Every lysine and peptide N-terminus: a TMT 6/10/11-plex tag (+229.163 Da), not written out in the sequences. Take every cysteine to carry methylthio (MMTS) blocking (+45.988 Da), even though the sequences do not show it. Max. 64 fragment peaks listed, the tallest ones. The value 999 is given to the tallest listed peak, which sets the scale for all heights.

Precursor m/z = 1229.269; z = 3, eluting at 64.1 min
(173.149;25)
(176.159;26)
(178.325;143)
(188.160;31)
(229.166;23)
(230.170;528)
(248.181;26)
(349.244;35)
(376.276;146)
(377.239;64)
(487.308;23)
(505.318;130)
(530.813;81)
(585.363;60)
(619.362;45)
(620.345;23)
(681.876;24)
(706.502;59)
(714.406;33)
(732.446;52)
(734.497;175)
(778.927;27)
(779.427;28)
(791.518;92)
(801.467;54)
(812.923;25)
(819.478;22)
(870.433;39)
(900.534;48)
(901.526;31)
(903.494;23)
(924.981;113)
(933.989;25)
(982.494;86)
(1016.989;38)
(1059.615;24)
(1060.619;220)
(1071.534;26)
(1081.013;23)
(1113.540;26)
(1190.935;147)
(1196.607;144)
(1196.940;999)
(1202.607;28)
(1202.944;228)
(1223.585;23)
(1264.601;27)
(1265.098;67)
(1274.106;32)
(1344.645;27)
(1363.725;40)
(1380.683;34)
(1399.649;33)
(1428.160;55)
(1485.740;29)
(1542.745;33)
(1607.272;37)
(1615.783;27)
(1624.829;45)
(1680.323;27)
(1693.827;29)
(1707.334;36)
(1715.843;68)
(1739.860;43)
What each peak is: 376.276 y1 +K | 505.318 y2 +E | 619.362 y3 +N | 732.446 y4 +I | 377.239 b1 +F | 734.497 b2 +K | 791.518 b3 +G | 1060.619 b6 +PGD | 530.813 b6^2 | 681.876 b9^2 +TSN | 1624.829 b11 +FD | 812.923 b11^2 | 1739.860 b12 +D | 870.433 b12^2 | 1081.013 b15^2 +YEE | 1344.645 b19^2 | 487.308 y2-H2O | 801.467 y5-H3PO4 | 900.534 y6-H3PO4 | 585.363 y8-H3PO4^2 | 714.406 y10-H3PO4^2 | 778.927 y11-H3PO4^2 | 924.981 y13-H3PO4^2 | 982.494 y14-H3PO4^2 | 1113.540 y16-H3PO4^2 | 1264.601 y19-H3PO4^2 | 349.244 a1 | 706.502 a2 | 1196.607 parent-H3PO4^3 | 1223.585 parent-NH3^3 | 230.170 whole tag | 779.427 y11-H3PO4^2 isotope | 1265.098 y19-H3PO4^2 isotope
ID: FKGPGDTSNFDDYEEEEIRVS[+79.9663]INEK (0.99)
Mods: phosphorylation on S21
Molecular formula: C150[13C]12H249N35[15N]3O57P
Bond coverage: 13 of 24
Species: Mus musculus
Neutral mass: 3684.785 Da
Stretches of unproven order: P4-D6, T7-N9, F10-D11, Y13-E15, E16-R19, V20-S21

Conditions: Organism(s): Mus musculus. Sample conditions: strain: C57BL/6J; material: quadriceps muscle; extract: TiO2 phosphopeptide enrichment (acetyl-lysine flow-through); sex: female; mixed groups: young, aged, aged + Corylin, pooled reference. For digestion, trypsin was used. Recorded on Orbitrap Fusion Lumos.